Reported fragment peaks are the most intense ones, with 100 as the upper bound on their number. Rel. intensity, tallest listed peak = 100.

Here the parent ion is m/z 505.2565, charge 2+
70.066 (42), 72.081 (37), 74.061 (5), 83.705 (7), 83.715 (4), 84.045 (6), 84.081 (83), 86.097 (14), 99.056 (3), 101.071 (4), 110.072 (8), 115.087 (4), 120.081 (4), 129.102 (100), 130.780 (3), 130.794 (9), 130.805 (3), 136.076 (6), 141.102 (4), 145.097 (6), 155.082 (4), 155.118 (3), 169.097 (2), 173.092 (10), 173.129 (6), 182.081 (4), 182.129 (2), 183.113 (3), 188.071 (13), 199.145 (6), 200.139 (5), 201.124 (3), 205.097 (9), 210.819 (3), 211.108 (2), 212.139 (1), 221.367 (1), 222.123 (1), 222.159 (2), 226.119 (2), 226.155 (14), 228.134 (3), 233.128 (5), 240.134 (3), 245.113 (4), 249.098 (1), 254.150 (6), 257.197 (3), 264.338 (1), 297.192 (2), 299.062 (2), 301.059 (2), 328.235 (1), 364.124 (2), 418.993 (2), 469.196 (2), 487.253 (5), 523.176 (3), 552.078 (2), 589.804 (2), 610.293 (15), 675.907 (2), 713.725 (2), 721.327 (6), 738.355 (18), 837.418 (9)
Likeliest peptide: ATVQSRGQY 99%
Calculated monoisotopic mass: 1008.4989 Da
Mass error: -0.4 ppm
Share of listed intensity explained: 26%
Backbone bonds with an ion: 5 of 8
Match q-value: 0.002
Species: Homo sapiens
Measured neutral mass: 1008.498 Da
Residues whose order the peaks leave open: A1-T2, R6-Q8
Identified fragments:
182.08	y(1)
610.29	y(5)
738.36	y(6)
837.42	y(7)
173.09	b(2)
487.25	b(5)
721.33	y(6)-NH3
155.08	b(2)-H2O
254.15	b(3)-H2O
145.10	a(2)
72.08	Imm-V
74.06	Imm-T
84.05	Imm-Q-NH3
101.07	Imm-Q
136.08	Imm-Y

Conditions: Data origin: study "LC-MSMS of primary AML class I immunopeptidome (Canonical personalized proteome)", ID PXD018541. The sample was obtained from Homo sapiens. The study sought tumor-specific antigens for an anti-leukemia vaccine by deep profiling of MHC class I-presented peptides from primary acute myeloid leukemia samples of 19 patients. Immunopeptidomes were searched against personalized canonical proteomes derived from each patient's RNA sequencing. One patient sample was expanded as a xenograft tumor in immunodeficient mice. Sample details: material: leukemic blasts; clinical group: acute myeloid leukemia; extract: MHC class I peptides. Undigested sample; no protease applied. The experiment used Q Exactive HF as its mass spectrometer.